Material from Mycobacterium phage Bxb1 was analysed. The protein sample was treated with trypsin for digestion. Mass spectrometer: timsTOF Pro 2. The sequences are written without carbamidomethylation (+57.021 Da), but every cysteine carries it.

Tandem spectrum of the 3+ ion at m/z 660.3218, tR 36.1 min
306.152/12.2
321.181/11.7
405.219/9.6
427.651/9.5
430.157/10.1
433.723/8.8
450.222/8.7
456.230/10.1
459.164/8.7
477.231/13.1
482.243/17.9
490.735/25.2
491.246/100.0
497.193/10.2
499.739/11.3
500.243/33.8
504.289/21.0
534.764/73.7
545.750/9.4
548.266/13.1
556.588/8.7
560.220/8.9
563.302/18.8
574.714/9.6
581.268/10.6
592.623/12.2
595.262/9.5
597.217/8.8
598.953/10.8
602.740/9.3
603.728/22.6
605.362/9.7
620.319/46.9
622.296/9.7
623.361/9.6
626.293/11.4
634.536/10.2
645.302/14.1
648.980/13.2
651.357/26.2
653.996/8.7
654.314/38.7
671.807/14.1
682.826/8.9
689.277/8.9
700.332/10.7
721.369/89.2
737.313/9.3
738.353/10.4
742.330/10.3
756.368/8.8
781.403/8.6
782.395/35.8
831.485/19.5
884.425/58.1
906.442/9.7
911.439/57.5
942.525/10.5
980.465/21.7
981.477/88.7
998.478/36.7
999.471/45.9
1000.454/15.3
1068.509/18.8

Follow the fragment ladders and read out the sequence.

Neutral mass 1977.944 Da (precursor m/z 660.3218, 3+).

Start at 19.018 (water plus a proton) and follow the y series from the C-terminus:
y(n) 321.181: +302.163 = an unassigned stretch
y(n) 450.222: +129.041 = E
y(n) 563.302: +113.080 = L/I
y(n) 620.319: +57.017 = G
y(n) 721.369: +101.050 = T
y(n) 884.425: +163.056 = Y
y(n) 981.477: +97.052 = P
y(n) 1068.509: +87.032 = S
Final y -> MH+: 910.44 = an unassigned stretch

b-ion series, N-terminus onward, starting at 1.007 (a proton):
b(n) 306.152: +305.145 = an unassigned stretch
b(n) 405.219: +99.067 = V
b(n) 504.289: +99.070 = V
b(n) 651.357: +147.068 = F
b(n) 782.395: +131.038 = M
b(n) 911.439: +129.044 = E
b(n) 998.478: +87.039 = S

That gives <gap 305.145>VVFMESPYTGLE<gap 302.163>; these steps do not settle the rest. L stands for leucine or isoleucine, which have the same mass.

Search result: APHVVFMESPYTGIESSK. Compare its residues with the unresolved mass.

305.145: APH, 305.149 by calculation
302.163: SSK, 302.159 by calculation
Whole peptide: calculated 1977.951 Da, measured 1977.944.

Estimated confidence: 99%
What each peak is:
  321.181 y3 +SSK
  450.222 y4 +E
  563.302 y5 +I
  620.319 y6 +G
  721.369 y7 +T
  884.425 y8 +Y
  981.477 y9 +P
  491.246 y9(2+)
  1068.509 y10 +S
  534.764 y10(2+)
  738.353 y13(2+) +FME
  306.152 b3 +APH
  405.219 b4 +V
  504.289 b5 +V
  651.357 b6 +F
  782.395 b7 +M
  911.439 b8 +E
  456.230 b8(2+)
  998.478 b9 +S
  499.739 b9(2+)
  548.266 b10(2+) +P
  433.723 y8-H2O(2+)
  482.243 y9-H2O(2+)
  980.465 b9-H2O
  490.735 b9-H2O(2+)
  756.368 b14-H2O(2+)
  623.361 a6
  654.314 p-H2O(3+)